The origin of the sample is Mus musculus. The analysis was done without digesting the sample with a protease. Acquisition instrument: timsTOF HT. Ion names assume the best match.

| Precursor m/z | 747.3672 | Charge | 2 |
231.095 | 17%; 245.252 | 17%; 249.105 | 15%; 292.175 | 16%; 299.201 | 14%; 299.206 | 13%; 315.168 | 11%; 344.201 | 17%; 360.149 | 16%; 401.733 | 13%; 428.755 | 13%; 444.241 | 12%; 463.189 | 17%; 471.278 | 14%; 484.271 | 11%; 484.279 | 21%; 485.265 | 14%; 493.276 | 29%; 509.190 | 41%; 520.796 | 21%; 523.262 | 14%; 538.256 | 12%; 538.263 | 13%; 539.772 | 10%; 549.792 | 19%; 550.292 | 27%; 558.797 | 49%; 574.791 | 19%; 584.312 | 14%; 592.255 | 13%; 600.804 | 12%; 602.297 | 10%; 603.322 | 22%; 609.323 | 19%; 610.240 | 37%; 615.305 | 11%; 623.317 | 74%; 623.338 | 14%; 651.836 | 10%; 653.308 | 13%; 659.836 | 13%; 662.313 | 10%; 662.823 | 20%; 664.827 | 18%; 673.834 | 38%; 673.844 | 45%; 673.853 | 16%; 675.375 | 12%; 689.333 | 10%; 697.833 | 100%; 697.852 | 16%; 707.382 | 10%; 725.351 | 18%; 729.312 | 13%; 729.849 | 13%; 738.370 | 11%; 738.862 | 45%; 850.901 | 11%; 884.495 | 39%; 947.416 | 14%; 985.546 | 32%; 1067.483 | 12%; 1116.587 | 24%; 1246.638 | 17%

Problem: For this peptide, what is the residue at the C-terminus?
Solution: Glutamate (E).

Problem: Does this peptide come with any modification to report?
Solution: No, none.

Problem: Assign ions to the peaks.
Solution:
- 697.833: y12++
- 623.317: b11++
- 558.797: b10++
- 673.844: b12++
- 738.862: prec-NH3++
- 509.190: y4
- 884.495: b8
- 610.240: y5
- 985.546: b9
- 493.276: b9++
- 550.292: b10-NH3++
- 1116.587: b10
- 549.792: b10-H2O++
- 664.827: b12-H2O++
- 231.095: y2-H2O
- 463.189: int TMET
- 249.105: y2
- 653.308: y11-H2O++
- 299.206: b3
- 738.370: prec-H2O++
- 484.271: b9-H2O++
- 315.168: int NVT
- 689.333: y12-NH3++
- 662.313: y11++

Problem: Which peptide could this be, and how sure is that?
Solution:
  VAKESRNVTMETE | secure

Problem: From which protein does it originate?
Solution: Signal recognition particle 9 kDa protein (Srp9, P49962), residues 74 to 86.

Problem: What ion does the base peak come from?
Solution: The signal at m/z 697.833 is annotated y12++: the last 12 residues (AKESRNVTMETE), charge 2+.

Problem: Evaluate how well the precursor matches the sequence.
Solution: The theoretical value, m/z 747.3669, yields a relative error of +0.5 ppm.